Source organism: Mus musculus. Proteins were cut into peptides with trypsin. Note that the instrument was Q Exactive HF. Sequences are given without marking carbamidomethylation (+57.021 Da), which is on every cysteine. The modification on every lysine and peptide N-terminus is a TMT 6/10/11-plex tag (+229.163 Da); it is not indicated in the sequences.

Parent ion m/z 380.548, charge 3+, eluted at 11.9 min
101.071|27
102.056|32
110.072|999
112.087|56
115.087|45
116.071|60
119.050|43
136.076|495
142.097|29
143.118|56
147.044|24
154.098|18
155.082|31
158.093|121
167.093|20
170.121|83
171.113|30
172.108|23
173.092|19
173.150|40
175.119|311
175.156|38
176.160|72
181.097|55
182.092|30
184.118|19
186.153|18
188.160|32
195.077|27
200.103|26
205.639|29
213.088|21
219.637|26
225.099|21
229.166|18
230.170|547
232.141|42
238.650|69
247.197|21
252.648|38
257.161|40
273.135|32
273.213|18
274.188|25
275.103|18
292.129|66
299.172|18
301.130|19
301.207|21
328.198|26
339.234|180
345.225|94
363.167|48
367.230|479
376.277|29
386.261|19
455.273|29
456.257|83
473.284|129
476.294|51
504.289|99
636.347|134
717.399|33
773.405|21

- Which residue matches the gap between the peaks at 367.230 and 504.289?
  The interval measures 137.059 and matches histidine (H), residue mass 137.059.

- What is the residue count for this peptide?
  Peptide length = 7 residues.

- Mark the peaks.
  175.119 y1
274.188 y2
345.225 y3
473.284 y4
636.347 y5
773.405 y6
367.230 b1
184.118 b1^2
504.289 b2
252.648 b2^2
158.093 y1-NH3
257.161 y2-NH3
328.198 y3-NH3
455.273 y4-H2O
456.257 y4-NH3
339.234 a1
476.294 a2
143.118 internal AV-CO
171.113 internal AV
172.108 internal QA-CO
200.103 internal QA
273.135 internal HY-CO
292.129 internal YQ
299.172 internal QAV
301.130 internal HY
363.167 internal YQA
101.071 immonium Q
110.072 immonium H
112.087 immonium R-NH3
136.076 immonium Y
230.170 intact tag

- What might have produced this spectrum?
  {"HHYQAVR": "almost certain, 99%"}

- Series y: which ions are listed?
  y1, y2, y3, y4, y5 and y6.